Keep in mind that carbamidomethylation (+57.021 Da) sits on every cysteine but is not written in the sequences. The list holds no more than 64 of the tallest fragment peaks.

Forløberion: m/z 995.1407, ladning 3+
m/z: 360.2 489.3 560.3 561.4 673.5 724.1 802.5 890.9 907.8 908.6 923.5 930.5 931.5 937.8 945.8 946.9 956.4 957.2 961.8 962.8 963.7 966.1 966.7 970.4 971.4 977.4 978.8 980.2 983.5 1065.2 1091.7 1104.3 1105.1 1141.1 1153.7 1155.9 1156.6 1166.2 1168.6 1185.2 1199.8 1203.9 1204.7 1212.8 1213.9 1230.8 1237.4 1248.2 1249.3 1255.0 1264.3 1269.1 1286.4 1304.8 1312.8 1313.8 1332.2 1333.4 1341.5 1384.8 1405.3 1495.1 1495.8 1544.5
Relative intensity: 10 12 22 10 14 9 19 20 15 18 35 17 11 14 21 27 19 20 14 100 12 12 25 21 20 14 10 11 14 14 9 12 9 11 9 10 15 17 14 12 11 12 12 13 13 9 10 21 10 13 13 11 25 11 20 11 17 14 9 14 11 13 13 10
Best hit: SEPVSVQKPTVTSVCSES(ph)AQELAEGQR - toss-up or SEPVSVQKPTVTS(ph)VCSESAQELAEGQR - long shot or SEPVSVQKPTVTSVCS(ph)ESAQELAEGQR - long shot
The site of the modification is ambiguous.
Fragment matches (first sequence): 360.2 y3 +GQR, 489.3 y4 +E, 560.3 y5 +A, 673.5 y6 +L, 802.5 y7 +E, 930.5 y8 +Q, 1168.6 y10 +S(ph)A, 966.1 y17^2, 1065.2 y19^2 +PT, 1286.4 y23^2, 923.5 y25^3 +PV, 908.6 b17^2, 1091.7 b20^2 +S(ph)AQ, 1212.8 b22^2 +EL, 1248.2 b23^2 +A, 1312.8 b24^2 +E, 1341.5 b25^2 +G, 1405.3 b26^2 +Q, 724.1 y13-H3PO4^2, 1237.4 y23-H3PO4^2, 978.8 b19-H3PO4^2, 1203.9 b22-H2O^2, 1332.2 b25-H2O^2, 962.8 precursor-H3PO4^3, 561.4 y5 13C, 931.5 y8 13C

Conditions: The biological material was derived from Mus musculus. Conditions of this sample: material: heart; extract: phosphopeptide enrichment (Fe-IMAC); method: LTQ Orbitrap Velos, CID ion trap MS/MS. The proteins were cleaved with trypsin. Fragmentation | CID. Fragment m/z values are accurate only to about 0.5.